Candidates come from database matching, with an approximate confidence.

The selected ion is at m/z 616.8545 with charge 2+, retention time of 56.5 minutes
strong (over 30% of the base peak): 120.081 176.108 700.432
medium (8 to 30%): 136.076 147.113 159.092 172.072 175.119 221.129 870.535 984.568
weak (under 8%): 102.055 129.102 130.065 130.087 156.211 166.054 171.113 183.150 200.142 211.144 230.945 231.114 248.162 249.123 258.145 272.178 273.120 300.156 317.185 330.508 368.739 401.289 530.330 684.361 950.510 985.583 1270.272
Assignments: 175.119 y1 +R | 401.289 y3 +LL | 530.330 y4 +E | 700.432 y6 +GL | 870.535 y8 +GI | 984.568 y9 +N | 249.123 b2 +FT | 231.114 b2-H2O | 221.129 a2 | 171.113 int GI | 172.072 int NG | 273.120 int TNG | 300.156 int GLE | 102.055 immonium E | 120.081 immonium F
Top candidate: FTNGIGLELLR - 99%
PTMs: none
Molecular formula: C56H93N15O16
Monoisotopic mass: 1231.6925 Da
Bonds covered: 6 of 10
Protein match: ABC transporter ATP-binding protein/permease (TPE_2805, S5ZRE3)
Protein positions: 72-82
Observed mass: 1231.694 Da
Order not fixed by the main ion series: F1-T2, G4-I5, G6-L7

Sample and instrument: Sample conditions: organism: Treponema pedis; material: cell pellet. Digestion enzyme: trypsin. Instrument: Q Exactive.